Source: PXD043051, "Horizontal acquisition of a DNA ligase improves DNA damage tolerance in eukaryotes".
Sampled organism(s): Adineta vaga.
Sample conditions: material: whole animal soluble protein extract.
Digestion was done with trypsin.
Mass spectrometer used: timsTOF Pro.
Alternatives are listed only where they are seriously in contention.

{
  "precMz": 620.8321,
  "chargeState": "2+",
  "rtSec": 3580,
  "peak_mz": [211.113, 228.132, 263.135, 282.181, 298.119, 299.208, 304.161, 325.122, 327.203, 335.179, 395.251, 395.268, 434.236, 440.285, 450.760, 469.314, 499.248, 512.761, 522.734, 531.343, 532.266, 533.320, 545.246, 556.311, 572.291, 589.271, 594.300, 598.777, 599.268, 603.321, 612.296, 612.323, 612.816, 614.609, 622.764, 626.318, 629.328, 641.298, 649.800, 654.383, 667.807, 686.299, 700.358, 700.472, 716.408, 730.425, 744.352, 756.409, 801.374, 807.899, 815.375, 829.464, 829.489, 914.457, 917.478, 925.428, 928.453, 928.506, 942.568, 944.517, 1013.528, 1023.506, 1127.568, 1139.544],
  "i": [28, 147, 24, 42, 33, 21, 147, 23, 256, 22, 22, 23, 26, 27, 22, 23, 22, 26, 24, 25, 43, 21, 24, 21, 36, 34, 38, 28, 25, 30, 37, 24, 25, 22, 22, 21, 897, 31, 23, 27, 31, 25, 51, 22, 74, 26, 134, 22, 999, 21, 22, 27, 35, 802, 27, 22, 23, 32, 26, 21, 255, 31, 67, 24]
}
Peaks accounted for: 801.374 is y7, 629.328 is y5, 914.457 is y8, 327.203 is b3, 1013.528 is y9, 228.132 is b2, 304.161 is y2, 744.352 is y6, 1127.568 is y10, 532.266 is y4, 612.296 is y5-NH3, 440.285 is b4, 299.208 is a3
Likeliest peptide: INVIGDPIDER, 99%
Modifications: none | Molecular formula: C53H89N15O19 | Precursor mass error: +3.0 ppm | Share of listed intensity explained: 73% | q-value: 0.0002 | Cleavage: one end was not made by the enzyme